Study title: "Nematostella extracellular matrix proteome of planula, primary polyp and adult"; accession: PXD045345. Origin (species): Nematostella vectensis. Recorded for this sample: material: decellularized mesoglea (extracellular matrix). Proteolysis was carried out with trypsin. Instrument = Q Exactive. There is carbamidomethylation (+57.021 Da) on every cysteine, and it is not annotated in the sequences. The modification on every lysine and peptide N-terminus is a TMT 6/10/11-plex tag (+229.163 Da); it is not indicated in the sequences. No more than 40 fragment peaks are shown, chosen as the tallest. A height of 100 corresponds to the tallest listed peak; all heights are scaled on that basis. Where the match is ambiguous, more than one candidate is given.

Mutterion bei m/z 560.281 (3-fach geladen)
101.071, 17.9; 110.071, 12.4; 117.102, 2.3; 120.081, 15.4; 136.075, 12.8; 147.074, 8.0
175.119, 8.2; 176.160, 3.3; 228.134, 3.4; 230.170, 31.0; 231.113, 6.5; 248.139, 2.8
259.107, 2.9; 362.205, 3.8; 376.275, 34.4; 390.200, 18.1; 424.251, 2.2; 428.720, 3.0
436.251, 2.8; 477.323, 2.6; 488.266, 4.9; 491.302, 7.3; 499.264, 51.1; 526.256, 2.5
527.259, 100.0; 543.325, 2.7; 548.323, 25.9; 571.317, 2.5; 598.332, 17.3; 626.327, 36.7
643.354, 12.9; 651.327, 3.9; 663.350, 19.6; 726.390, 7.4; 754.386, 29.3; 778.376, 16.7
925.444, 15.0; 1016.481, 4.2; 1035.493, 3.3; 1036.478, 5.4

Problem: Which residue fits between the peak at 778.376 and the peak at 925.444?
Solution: Subtraction gives 147.068, which matches the residue mass of phenylalanine (F) (147.068).

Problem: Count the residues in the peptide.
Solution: A total of 10 residues.

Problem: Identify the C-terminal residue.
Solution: K, lysine.

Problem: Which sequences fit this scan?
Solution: CHVQFDDGDK
Posterior probability: 0.99
Not ruled out: n/a

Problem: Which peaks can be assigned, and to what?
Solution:
527.259	b2
499.264	a2
626.327	b3
376.275	y1
230.170	whole tag
754.386	b4
548.323	y3
663.350	y4
390.200	b1
101.071	imm(Q)
598.332	a3
778.376	y5
120.081	imm(F)
925.444	y6
110.071	imm(H)
726.390	a4
491.302	y2
1036.478	y7-NH3
1016.481	b6
362.205	a1
228.134	int. VQ
1035.493	y7-H2O

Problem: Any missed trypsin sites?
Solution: Count: 0.

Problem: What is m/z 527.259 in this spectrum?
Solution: Peak at m/z 527.259, assigned b2: the first 2 residues (CH), charge 1+.